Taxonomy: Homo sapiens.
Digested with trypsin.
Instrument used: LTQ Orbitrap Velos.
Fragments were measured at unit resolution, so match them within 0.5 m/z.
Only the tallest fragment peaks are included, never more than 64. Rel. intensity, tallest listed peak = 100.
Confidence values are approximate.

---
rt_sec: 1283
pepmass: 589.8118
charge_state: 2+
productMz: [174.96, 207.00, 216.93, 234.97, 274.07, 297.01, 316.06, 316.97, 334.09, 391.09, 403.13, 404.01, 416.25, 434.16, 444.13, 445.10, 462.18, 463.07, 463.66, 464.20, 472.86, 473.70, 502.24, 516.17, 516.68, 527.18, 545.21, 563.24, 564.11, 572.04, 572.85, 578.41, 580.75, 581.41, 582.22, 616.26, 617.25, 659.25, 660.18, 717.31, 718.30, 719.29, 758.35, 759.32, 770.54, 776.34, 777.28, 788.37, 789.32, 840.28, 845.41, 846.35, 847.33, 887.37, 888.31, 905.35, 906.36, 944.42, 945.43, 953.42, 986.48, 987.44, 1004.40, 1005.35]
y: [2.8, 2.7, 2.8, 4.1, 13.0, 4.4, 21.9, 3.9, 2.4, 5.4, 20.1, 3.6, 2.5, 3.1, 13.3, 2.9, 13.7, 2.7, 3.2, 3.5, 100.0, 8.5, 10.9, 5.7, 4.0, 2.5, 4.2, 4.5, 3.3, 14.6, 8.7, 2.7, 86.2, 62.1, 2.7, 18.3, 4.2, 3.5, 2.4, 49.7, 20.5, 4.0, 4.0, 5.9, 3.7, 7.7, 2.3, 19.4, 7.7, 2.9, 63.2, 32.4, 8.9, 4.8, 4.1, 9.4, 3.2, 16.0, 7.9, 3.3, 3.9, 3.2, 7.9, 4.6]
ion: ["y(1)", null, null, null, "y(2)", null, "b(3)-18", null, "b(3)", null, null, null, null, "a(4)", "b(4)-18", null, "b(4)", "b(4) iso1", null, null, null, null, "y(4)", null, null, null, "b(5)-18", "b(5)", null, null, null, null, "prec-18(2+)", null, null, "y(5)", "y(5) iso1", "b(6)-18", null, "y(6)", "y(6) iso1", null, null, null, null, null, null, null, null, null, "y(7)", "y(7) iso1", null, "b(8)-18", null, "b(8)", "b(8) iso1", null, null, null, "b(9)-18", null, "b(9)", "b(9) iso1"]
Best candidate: SVM[Oxidation]KTNDIVR
Probability: 50%
Next best: SM[Oxidation]VKTNDIVR (prob. 45%)
Observed mass: 1177.609 Da